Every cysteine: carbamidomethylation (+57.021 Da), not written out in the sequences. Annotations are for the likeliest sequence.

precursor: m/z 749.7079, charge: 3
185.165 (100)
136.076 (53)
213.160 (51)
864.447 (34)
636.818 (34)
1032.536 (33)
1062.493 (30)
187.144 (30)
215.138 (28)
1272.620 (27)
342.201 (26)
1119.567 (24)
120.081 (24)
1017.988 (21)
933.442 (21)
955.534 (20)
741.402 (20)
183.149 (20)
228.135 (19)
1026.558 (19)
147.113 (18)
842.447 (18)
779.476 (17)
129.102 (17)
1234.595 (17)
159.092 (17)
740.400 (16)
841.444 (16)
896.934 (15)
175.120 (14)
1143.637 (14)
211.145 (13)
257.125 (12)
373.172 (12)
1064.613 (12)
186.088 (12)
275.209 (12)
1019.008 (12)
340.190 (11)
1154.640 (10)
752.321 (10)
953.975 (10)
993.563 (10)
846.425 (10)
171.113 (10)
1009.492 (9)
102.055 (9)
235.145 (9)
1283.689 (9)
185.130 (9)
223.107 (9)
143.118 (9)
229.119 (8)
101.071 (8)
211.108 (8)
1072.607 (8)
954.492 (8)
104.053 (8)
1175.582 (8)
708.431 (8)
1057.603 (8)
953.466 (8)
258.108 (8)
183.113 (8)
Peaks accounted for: y1 +K 147.113 | y2 +K 275.209 | y7 864.447 | y9 +PA 1032.536 | y10 +S 1119.567 | y11 +D 1234.595 | y17²⁺ 953.466 | y18²⁺ +E 1017.988 | b2 +IV 213.160 | b3 +E 342.201 | y1-H2O 129.102 | a2 185.165 | EDK internal 373.172 | imm. E 102.055 | imm. F 120.081 | imm. W 159.092 | y17²⁺ M+1 953.975
Putative peptide: IVELSGLDWDSPAPFTEDKK (90%)
PTMs: none
Bond coverage: 8 of 19
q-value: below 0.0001
Precursor neutral mass: 2246.102 Da

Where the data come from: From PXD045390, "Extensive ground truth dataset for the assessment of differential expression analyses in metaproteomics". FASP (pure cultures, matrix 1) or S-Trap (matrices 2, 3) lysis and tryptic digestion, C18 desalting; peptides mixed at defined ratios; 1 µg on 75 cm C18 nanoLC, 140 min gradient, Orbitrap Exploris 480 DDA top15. The proteins had been digested by trypsin. The instrument was Orbitrap Exploris 480, and the fragmentation method was HCD.